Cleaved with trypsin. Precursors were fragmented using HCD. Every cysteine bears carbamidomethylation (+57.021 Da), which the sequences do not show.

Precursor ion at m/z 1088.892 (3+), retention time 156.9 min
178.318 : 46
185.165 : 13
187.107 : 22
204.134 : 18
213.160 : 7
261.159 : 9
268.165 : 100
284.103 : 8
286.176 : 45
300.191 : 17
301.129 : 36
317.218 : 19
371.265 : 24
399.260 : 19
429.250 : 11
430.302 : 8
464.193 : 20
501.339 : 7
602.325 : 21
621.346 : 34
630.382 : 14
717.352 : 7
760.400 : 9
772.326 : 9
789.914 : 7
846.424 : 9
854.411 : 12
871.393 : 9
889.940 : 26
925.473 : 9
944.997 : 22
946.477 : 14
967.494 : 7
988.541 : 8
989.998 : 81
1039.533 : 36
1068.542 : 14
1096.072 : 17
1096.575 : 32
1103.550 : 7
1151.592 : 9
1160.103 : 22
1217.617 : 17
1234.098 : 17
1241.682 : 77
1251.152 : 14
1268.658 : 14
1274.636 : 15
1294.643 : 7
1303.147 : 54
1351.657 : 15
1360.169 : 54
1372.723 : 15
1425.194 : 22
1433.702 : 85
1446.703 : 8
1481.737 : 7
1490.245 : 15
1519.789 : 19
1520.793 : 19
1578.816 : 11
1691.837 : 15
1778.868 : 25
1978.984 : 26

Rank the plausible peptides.
VSVIFNGNDQLVSLSGDFMPGVSRDEALLGK
Confidence in the match: secure, 99%

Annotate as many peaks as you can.
268.165 b3-H2O, 1433.702 y27^2, 989.998 y19^2, 1241.682 y12, 1360.169 y26^2, 1303.147 y25^2, 286.176 b3, 1039.533 y20^2, 621.346 y12^2, 1096.575 y21^2 isotope, 889.940 y17^2, 1978.984 y19, 1778.868 y17, 371.265 a4, 187.107 b2, 1160.103 y22^2, 1425.194 y27-NH3^2, 1520.793 y14 isotope, 399.260 b4, 317.218 y3, 1519.789 y14, 204.134 y2, 1217.617 y23^2, 1096.072 y21^2, 300.191 y3-NH3, 1691.837 y16, 1351.657 y26-NH3^2, 1490.245 y28^2, 1372.723 y13, 1274.636 y24^2, 1268.658 b12-H2O, 630.382 y6, 185.165 internal-VI-CO, 846.424 y16^2, 1151.592 y22-NH3^2, 261.159 internal-IF, 760.400 y14^2, 430.302 y4, 988.541 y9, 1481.737 y28-NH3^2, 1294.643 y25-NH3^2, 501.339 y5, 213.160 internal-VI

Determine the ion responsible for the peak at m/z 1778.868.
The annotation at m/z 1778.868 is y17, which stands for the last 17 residues (SGDFMPGVSRDEALLGK), charge 1+.

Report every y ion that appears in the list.
y2, y3, y4, y5, y6, y9, y12, y13, y14, y16, y17, y19, y20, y21, y22, y23, y24, y25, y26, y27 and y28.